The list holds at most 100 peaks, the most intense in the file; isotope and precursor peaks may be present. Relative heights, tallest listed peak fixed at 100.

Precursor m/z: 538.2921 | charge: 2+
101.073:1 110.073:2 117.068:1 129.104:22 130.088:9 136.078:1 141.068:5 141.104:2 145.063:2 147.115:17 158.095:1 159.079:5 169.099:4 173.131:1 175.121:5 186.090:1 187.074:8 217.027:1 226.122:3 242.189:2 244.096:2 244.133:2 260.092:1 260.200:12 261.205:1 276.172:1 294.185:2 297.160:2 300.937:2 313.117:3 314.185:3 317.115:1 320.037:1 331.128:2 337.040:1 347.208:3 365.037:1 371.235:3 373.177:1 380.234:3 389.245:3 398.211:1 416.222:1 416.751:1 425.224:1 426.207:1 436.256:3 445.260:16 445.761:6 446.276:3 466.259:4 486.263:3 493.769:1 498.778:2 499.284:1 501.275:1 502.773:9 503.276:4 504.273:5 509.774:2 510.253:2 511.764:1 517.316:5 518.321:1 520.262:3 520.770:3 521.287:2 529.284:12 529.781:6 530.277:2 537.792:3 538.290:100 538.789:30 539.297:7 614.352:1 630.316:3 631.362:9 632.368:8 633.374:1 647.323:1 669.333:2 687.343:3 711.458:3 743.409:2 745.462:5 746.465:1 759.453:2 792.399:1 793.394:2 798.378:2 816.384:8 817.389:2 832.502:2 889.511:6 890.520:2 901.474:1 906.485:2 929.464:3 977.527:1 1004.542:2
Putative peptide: ADGSLKDELK
How sure: firm, 99%
Elemental formula: C45H78N12O18 | Matched intensity: 71% | Bond coverage: 8 of 9 | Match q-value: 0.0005 | Cleavage: one end was not made by the enzyme
Peak annotations:
- 117.068: internal GS-CO
- 129.104: y1-H2O
- 130.088: y1-NH3
- 145.063: internal GS
- 147.115: y1
- 159.079: a2
- 187.074: b2
- 242.189: y2-H2O
- 244.096: b3
- 244.133: internal KD
- 260.092: internal DGS
- 260.200: y2
- 261.205: y2 isotope
- 313.117: b4-H2O
- 331.128: b4
- 371.235: y3-H2O
- 373.177: internal KDE
- 389.245: y3
- 416.751: y7++
- 426.207: b5-H2O
- 436.256: y8-H2O++
- 445.260: y8++
- 445.761: y8++ isotope
- 486.263: y4-H2O
- 493.769: y9-H2O++
- 502.773: y9++
- 503.276: y9++ isotope
- 504.273: y4
- 529.284: precursor-H2O++
- 529.781: precursor-H2O++ isotope
- 538.290: precursor++
- 538.789: precursor++ isotope
- 669.333: b7-H2O
- 687.343: b7
- 745.462: y6
- 746.465: y6 isotope
- 798.378: b8-H2O
- 816.384: b8
- 817.389: b8 isotope
- 889.511: y8
- 890.520: y8 isotope
- 901.474: a9
- 929.464: b9
- 1004.542: y9

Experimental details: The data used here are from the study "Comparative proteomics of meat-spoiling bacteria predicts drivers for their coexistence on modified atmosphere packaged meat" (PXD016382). Recorded for this sample: material: bacterial cells; medium: meat simulation medium; time: exponential growth phase. Proteolytic enzyme: trypsin. Spectra from Q Exactive HF-X, fragmentation method HCD.